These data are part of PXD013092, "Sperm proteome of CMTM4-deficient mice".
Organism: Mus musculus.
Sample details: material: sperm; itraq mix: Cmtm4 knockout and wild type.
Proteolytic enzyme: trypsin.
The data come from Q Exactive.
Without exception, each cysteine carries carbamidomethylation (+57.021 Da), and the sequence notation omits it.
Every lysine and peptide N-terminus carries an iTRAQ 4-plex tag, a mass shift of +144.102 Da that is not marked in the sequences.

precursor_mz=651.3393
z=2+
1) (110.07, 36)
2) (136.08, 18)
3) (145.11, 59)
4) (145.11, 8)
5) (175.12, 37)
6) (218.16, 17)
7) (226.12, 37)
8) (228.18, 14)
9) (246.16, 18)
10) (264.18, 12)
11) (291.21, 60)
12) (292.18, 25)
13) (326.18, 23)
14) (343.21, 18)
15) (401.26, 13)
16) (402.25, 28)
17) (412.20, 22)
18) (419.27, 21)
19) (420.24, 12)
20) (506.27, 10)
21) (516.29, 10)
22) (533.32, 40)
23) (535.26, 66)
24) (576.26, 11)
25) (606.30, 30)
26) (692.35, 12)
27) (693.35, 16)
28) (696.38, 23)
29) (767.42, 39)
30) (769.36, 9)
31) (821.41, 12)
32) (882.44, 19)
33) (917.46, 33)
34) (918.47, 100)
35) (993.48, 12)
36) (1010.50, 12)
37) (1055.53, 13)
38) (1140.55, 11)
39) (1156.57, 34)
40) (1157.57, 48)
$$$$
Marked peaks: [(291.21, "y1 +K"), (419.27, "y2 +Q"), (533.32, "y3 +N"), (696.38, "y4 +Y"), (767.42, "y5 +A"), (882.44, "y6 +D"), (1010.50, "y7 +Q"), (292.18, "b1 +F"), (420.24, "b2 +Q"), (535.26, "b3 +D"), (606.30, "b4 +A"), (769.36, "b5 +Y"), (401.26, "y2-H2O"), (402.25, "y2-NH3"), (516.29, "y3-NH3"), (993.48, "y7-NH3"), (264.18, "a1"), (136.08, "immonium Y"), (145.11, "intact tag")]
Best hit: FQDAYNQK (confidence 99%)
Modifications: only the fixed ones; Elemental formula: C53[13C]6H88N14[15N]2O17; Error: -1.1 ppm; Backbone bonds with an ion: 7 of 7